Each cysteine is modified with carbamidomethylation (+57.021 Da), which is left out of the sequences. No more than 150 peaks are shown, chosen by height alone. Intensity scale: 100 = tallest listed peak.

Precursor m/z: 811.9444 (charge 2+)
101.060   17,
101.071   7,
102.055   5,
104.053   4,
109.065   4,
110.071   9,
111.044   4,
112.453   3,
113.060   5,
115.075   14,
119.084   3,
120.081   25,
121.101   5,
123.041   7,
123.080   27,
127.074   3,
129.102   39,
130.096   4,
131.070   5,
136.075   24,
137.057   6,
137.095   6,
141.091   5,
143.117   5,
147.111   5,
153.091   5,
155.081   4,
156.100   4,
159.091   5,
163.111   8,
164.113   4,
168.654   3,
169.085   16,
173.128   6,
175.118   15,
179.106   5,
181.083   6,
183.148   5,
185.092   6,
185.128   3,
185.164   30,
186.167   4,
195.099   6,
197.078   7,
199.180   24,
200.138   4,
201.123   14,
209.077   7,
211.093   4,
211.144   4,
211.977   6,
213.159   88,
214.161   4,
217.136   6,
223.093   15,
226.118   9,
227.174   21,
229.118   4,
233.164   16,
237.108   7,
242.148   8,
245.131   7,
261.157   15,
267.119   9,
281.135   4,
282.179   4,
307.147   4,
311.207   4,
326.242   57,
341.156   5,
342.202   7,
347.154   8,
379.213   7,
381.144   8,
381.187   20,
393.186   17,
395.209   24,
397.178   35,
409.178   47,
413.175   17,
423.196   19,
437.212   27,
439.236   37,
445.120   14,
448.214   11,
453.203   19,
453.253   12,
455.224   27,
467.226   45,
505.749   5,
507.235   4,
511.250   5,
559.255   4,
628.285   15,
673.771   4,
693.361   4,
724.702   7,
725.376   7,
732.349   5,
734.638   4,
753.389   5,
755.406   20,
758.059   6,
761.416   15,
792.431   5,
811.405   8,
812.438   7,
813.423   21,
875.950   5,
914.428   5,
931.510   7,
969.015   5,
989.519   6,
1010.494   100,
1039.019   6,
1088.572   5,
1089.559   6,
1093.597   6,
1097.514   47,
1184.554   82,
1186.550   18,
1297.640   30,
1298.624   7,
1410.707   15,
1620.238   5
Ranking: {"VLLLSSPGLEEFYR": "high"}
PTMs: none; Molecular formula: C76H119N17O22; Explained intensity: 32%; Backbone bonds with an ion: 6 of 13; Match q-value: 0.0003; Source protein: Cell cycle and apoptosis regulator protein 2 (Ccar2, Q8VDP4); Position in protein: 310-323; Neutral mass: 1621.874 Da; Residues the ladder does not order: V1-L2, P7-Y13
Ion assignments: 102.055 = imm E; 120.081 = imm F; 136.075 = imm Y; 175.118 = y1; 185.164 = a2; 186.167 = a2 13C; 213.159 = b2; 214.161 = b2 13C; 326.242 = b3; 448.214 = y7-H2O^2; 505.749 = y8^2; 1010.494 = y8; 1097.514 = y9; 1184.554 = y10; 1297.640 = y11

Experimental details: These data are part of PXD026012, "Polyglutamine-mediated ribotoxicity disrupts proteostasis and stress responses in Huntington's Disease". Species in the dataset: Homo sapiens and Mus musculus. Experimental condition: method: HCD, Orbitrap MS/MS peak list (MaxQuant). The protease used was trypsin. Fragments with a clear isotope pattern were recalculated as singly charged ions.